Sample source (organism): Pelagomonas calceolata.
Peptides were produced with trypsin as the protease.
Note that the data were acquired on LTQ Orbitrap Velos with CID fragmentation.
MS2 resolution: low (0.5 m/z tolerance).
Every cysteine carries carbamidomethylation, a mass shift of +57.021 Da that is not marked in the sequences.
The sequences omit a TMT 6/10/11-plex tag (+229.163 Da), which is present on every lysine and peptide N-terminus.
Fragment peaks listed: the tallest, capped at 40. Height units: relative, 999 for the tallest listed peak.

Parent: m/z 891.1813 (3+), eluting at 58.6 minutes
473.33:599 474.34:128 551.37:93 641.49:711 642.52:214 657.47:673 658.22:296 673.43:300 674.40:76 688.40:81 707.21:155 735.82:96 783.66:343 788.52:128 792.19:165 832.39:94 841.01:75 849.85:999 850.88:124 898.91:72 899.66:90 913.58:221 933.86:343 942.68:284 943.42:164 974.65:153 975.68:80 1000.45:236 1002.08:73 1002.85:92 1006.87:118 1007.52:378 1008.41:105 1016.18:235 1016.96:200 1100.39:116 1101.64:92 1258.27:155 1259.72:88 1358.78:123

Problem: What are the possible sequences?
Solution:
* ASIGDKAPDVGLDVSFPAPK, firm, 99%

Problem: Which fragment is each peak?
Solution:
y2	473.33
y2 iso1	474.34
b7 2+	551.37
y4	641.49
y4 iso1	642.52
b9 2+	657.47
b5	673.43
b5 iso1	674.40
b10 2+	707.21
b11 2+	735.82
y5	788.52
b12 2+	792.19
b13 2+	849.85
b14 2+	898.91
b15-H2O 2+	933.86
b15 2+	942.68
y7	974.65
y7 iso1	975.68
y15 2+	1000.45
b16 2+	1016.18
b18 2+	1100.39
b7	1101.64
y10	1259.72
y11	1358.78

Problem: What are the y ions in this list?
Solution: y2, y4, y5, y7, y10, y11 and y15.

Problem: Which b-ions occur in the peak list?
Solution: b5, b7, b9, b10, b11, b12, b13, b14, b15, b16 and b18.